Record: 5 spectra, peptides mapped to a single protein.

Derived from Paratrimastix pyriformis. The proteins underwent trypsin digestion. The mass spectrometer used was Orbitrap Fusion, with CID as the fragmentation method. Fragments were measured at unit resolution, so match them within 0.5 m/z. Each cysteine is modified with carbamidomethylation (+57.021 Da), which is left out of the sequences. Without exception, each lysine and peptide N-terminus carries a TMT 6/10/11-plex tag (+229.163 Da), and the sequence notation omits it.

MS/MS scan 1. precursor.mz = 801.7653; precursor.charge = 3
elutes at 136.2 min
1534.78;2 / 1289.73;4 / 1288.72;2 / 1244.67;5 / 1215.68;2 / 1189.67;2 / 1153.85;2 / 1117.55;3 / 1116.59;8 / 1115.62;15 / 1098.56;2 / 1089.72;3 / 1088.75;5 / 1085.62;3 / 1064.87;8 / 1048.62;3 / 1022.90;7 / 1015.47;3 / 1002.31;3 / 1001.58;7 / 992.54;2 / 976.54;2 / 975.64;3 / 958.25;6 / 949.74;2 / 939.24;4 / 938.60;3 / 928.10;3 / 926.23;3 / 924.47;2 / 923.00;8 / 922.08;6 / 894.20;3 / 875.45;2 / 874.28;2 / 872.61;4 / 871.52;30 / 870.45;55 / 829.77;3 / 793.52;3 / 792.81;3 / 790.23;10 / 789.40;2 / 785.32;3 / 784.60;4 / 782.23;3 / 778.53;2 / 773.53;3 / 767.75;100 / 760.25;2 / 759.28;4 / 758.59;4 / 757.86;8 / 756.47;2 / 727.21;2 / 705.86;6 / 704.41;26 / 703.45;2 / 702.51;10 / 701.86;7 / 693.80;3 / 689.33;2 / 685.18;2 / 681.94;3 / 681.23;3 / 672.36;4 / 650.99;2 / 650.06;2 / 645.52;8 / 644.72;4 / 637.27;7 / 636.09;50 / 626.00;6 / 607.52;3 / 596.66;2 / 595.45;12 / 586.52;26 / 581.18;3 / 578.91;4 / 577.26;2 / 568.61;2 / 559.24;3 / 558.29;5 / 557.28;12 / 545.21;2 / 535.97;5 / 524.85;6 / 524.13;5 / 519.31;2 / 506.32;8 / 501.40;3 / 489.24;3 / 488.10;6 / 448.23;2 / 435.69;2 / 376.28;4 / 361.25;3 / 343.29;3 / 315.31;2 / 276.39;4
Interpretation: YIPVGDTLTVNMPTDPAITR [99%]
Peaks accounted for: 767.75 is b12^2, 870.45 is y8, 636.09 is b10-H2O^2, 871.52 is y8 iso1, 1115.62 is y10, 595.45 is b9^2, 557.28 is y5, 702.51 is b4, 1064.87 is b18^2, 506.32 is b2, 1116.59 is y10 iso1, 1001.58 is y9, 1088.75 is b8, 672.36 is y6, 975.64 is b7, 1089.72 is b8 iso1, 773.53 is y7, 1189.67 is b9, 1288.72 is b10, 703.45 is b4 iso1, 976.54 is b7 iso1

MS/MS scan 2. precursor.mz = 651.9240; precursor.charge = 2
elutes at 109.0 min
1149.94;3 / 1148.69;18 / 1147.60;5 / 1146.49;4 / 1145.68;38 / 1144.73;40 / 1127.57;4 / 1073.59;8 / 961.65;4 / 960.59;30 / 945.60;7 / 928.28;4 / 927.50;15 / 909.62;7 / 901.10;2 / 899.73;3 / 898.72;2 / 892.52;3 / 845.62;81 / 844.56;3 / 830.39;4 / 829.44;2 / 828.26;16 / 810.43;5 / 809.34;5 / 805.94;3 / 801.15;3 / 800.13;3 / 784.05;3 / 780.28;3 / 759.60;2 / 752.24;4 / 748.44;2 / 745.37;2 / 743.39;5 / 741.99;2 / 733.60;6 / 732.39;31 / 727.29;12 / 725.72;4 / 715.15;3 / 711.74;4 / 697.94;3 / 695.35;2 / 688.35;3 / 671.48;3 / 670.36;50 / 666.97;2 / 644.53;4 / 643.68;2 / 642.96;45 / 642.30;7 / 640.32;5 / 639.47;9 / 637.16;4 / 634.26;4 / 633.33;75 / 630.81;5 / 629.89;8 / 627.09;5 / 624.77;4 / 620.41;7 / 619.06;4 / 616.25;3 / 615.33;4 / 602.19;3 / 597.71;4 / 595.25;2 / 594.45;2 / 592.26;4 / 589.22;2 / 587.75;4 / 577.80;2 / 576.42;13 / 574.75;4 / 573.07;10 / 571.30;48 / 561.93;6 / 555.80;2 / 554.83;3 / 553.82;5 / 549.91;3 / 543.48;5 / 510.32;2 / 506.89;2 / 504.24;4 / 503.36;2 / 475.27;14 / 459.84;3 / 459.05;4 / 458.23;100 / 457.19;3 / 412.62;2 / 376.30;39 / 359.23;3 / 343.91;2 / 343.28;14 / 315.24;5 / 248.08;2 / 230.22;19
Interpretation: LDLVGTVK [99%]
Peaks accounted for: 458.23 is b2, 845.62 is y6, 633.33 is y4, 670.36 is b4, 571.30 is b3, 642.96 is parent-H2O^2, 376.30 is y1, 732.39 is y5, 960.59 is y7, 927.50 is b7, 343.28 is b1, 475.27 is y2, 576.42 is y3, 727.29 is b5, 315.24 is a1, 634.26 is y4 iso1, 615.33 is y4-H2O, 961.65 is y7 iso1, 459.05 is b2 iso1, 671.48 is b4 iso1, 359.23 is y1-NH3

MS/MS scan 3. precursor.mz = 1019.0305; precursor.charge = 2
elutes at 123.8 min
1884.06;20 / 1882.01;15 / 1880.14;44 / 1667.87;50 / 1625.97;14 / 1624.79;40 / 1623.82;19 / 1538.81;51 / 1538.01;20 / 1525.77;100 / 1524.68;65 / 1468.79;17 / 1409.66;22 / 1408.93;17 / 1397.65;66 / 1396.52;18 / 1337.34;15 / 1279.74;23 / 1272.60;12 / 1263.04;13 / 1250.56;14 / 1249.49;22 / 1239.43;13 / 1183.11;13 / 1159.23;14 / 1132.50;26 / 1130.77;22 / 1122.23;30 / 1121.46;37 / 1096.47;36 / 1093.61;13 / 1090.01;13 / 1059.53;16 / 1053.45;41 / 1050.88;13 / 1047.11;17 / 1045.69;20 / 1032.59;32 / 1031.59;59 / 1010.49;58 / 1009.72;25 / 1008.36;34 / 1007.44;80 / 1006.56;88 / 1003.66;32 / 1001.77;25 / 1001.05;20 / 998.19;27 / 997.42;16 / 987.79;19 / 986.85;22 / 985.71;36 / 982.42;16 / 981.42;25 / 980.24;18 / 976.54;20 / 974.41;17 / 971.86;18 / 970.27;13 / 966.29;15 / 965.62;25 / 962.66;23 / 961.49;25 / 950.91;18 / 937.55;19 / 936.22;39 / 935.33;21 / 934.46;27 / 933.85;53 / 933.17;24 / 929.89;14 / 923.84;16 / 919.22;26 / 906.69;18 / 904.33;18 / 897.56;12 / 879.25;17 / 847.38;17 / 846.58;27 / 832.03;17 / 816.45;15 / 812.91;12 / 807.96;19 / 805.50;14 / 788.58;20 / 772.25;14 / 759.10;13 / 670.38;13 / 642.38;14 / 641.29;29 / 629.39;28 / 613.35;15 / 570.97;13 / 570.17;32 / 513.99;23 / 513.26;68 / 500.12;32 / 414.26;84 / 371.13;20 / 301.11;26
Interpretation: ALVGAFQDTFEEEPVR [99%]
Peaks accounted for: 1006.56 is y8, 414.26 is b2, 513.26 is b3, 1524.68 is y13, 1031.59 is b8, 1121.46 is y9, 570.17 is b4, 500.12 is y4, 1032.59 is b8 iso1, 641.29 is b5, 629.39 is y5, 1132.50 is b9, 301.11 is b1, 1279.74 is b10, 1249.49 is y10, 371.13 is y3, 788.58 is b6, 1623.82 is y14, 1396.52 is y11, 613.35 is a5, 642.38 is b5 iso1, 1250.56 is y10 iso1, 570.97 is b4 iso1

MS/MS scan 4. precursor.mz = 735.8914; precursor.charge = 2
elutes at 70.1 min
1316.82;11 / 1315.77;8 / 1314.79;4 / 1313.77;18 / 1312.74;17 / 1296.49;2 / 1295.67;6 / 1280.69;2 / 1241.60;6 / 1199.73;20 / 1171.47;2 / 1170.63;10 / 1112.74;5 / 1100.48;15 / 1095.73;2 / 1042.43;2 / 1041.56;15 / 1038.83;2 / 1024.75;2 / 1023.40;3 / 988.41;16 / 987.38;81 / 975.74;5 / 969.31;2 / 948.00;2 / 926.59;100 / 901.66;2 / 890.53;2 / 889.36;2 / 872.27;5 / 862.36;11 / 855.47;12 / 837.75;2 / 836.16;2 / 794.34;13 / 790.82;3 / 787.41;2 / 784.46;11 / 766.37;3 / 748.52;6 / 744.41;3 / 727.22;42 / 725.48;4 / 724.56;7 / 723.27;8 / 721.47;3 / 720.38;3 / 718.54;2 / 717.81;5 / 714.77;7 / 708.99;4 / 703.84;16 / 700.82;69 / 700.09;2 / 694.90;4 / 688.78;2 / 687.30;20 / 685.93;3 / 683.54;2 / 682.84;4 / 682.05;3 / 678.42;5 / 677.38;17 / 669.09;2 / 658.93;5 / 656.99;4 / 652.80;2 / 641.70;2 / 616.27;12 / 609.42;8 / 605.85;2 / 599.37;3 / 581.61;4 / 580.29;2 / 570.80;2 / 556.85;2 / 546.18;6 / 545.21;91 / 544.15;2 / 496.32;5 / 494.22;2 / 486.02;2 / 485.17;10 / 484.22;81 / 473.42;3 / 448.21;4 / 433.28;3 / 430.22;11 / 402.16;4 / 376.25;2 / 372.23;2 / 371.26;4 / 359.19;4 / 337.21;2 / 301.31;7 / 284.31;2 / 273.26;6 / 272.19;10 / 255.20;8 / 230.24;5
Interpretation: AEDAAGQDIVPR [99%]
Peaks accounted for: 926.59 is y9, 545.21 is b3, 987.38 is b8, 484.22 is y4, 1199.73 is b10, 687.30 is b5, 988.41 is b8 iso1, 1100.48 is b9, 1041.56 is y10, 616.27 is b4, 855.47 is y8, 430.22 is b2, 784.46 is y7, 1170.63 is y11, 272.19 is y2, 485.17 is y4 iso1, 255.20 is y2-NH3, 301.31 is b1, 546.18 is b3 iso1, 872.27 is b7, 402.16 is a2, 371.26 is y3, 766.37 is y7-H2O, 599.37 is y5, 744.41 is b6, 1042.43 is y10 iso1, 1171.47 is y11 iso1

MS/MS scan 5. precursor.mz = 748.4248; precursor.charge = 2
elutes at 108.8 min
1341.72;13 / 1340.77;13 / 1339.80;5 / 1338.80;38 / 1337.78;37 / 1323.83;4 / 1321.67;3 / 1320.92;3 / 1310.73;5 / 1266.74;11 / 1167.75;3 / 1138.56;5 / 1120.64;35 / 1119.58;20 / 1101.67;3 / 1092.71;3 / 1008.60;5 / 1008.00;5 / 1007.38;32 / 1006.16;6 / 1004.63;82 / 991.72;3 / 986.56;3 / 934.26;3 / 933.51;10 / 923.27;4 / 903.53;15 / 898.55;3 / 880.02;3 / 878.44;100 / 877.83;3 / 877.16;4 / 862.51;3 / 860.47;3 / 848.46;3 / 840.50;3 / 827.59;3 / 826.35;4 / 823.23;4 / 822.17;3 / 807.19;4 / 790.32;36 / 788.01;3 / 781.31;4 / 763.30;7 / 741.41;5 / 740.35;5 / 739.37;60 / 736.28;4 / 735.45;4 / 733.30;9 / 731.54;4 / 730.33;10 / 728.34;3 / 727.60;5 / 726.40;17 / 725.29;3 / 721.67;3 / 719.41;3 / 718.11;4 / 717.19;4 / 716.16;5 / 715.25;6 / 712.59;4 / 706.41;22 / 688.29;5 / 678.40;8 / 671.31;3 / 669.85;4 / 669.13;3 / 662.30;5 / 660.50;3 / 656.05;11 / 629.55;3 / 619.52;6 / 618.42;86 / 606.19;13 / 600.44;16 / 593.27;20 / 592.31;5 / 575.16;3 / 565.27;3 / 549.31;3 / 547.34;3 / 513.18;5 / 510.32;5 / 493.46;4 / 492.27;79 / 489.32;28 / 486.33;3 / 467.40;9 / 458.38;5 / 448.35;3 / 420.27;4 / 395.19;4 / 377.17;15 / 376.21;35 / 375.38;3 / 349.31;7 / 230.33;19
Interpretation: FDTLGDEIK [99%]
Peaks accounted for: 878.44 is b6, 618.42 is y3, 1004.63 is y7, 492.27 is b2, 739.37 is parent-H2O^2, 790.32 is y5, 376.21 is y1, 1120.64 is b8, 1007.38 is b7, 489.32 is y2, 706.41 is b4, 1119.58 is y8, 593.27 is b3, 600.44 is y3-H2O, 903.53 is y6, 733.30 is y4, 678.40 is a4, 349.31 is a1, 763.30 is b5, 619.52 is y3 iso1, 688.29 is b4-H2O, 493.46 is b2 iso1, 735.45 is a5, 1101.67 is y8-H2O, 860.47 is b6-H2O, 986.56 is y7-H2O, 565.27 is a3

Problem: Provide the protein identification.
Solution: DNA double-strand break repair Rad50 ATPase (PAPYR_5885, A0ABQ8UKV2).